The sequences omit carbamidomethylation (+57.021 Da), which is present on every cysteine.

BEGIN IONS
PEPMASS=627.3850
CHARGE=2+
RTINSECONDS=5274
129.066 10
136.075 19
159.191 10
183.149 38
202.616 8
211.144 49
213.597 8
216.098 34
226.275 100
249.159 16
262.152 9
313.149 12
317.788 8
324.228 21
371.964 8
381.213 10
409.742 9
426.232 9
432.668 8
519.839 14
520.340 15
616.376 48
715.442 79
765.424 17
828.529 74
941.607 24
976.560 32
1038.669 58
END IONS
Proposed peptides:
  TNPLLVSQLLR | almost certain
Theoretical neutral mass: 1252.7503 Da | Precursor error: +4.1 ppm | Explained intensity: 64% | Bonds covered: 5 of 10 | Order not shown by the fragments: T1-N2, S7-R11
Peak assignments: 616.376 [y5] | 715.442 [y6] | 828.529 [y7] | 941.607 [y8] | 1038.669 [y9] | 519.839 [y9^2] | 216.098 [b2] | 313.149 [b3] | 426.232 [b4] | 183.149 [int. PL-CO] | 211.144 [int. PL] | 324.228 [int. PLL] | 520.340 [y9^2 isotope]

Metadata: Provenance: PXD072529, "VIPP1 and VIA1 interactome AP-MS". Organisms in this study: Synechocystis sp. PCC 6803 and Chlamydomonas reinhardtii. Sample details: extract: co-immunoprecipitation eluate, in-gel trypsin digest. Digestion enzyme: trypsin. Ion dissociation was performed by HCD.